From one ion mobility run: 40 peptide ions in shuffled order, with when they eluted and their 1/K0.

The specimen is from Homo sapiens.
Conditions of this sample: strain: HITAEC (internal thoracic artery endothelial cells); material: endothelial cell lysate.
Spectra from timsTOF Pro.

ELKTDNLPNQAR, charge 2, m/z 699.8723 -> 1/K0 0.989, RT 10.1 min
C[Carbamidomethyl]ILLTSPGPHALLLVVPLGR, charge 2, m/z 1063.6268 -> 1/K0 1.244, RT 39.5 min
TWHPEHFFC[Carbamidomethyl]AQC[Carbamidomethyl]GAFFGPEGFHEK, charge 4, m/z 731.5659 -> 1/K0 0.979, RT 29.5 min
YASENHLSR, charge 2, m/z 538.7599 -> 1/K0 0.865, RT 6.5 min
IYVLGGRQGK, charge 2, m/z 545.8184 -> 1/K0 0.882, RT 12.5 min
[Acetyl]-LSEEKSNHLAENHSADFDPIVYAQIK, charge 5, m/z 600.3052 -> 1/K0 0.943, RT 26.0 min
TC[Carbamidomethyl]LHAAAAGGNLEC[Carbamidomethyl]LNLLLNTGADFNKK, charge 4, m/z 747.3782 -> 1/K0 1.002, RT 33.8 min
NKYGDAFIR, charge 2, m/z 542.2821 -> 1/K0 0.870, RT 12.9 min
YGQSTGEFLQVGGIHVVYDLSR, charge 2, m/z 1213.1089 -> 1/K0 1.272, RT 33.9 min
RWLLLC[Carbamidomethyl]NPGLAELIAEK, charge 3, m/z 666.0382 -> 1/K0 0.862, RT 38.8 min
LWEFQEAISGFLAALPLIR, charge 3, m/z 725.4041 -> 1/K0 1.008, RT 47.6 min
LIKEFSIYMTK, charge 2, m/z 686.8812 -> 1/K0 0.993, RT 24.5 min
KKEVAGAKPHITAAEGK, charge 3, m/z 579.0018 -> 1/K0 0.856, RT 6.1 min
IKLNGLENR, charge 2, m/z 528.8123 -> 1/K0 0.885, RT 12.6 min
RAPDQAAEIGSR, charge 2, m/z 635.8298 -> 1/K0 0.924, RT 7.9 min
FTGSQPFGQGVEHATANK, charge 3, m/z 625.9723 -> 1/K0 0.879, RT 15.0 min
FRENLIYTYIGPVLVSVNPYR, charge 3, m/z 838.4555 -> 1/K0 1.080, RT 41.8 min
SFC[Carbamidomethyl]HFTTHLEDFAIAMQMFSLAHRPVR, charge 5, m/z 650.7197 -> 1/K0 0.917, RT 39.9 min
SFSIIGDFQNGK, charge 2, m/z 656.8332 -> 1/K0 0.961, RT 27.8 min
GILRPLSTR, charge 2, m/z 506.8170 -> 1/K0 0.878, RT 13.7 min
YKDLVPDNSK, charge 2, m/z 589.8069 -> 1/K0 0.901, RT 9.8 min
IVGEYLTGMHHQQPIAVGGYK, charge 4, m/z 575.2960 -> 1/K0 0.900, RT 21.6 min
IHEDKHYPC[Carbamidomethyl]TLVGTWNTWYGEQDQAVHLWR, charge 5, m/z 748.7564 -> 1/K0 0.993, RT 32.4 min
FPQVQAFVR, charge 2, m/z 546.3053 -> 1/K0 0.876, RT 25.3 min
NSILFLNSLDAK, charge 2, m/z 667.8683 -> 1/K0 0.983, RT 31.6 min
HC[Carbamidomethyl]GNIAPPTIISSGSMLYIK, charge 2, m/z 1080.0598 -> 1/K0 1.246, RT 30.5 min
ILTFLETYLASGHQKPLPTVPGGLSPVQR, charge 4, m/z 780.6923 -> 1/K0 1.073, RT 37.2 min
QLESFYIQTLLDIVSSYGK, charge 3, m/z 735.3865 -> 1/K0 0.989, RT 47.3 min
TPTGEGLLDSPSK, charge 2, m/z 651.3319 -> 1/K0 0.956, RT 15.1 min
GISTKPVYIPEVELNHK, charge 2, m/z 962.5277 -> 1/K0 1.171, RT 22.2 min
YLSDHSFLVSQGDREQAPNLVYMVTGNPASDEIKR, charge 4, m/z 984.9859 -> 1/K0 1.165, RT 31.9 min
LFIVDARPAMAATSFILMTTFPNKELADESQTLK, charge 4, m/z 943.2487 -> 1/K0 1.179, RT 46.5 min
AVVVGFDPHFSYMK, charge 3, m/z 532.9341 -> 1/K0 0.857, RT 28.0 min
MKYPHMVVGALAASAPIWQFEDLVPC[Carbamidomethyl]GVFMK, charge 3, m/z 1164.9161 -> 1/K0 1.163, RT 45.4 min
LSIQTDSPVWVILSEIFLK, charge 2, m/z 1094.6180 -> 1/K0 1.247, RT 47.6 min
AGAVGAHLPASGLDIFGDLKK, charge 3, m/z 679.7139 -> 1/K0 0.985, RT 30.2 min
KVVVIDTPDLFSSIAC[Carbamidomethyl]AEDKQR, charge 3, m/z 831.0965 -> 1/K0 1.097, RT 31.9 min
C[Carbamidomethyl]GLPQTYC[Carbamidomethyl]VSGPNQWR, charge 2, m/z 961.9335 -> 1/K0 1.120, RT 23.6 min
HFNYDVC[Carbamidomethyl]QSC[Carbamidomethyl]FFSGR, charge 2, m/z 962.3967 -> 1/K0 1.124, RT 24.3 min
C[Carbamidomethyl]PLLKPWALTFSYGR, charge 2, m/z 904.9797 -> 1/K0 1.133, RT 33.8 min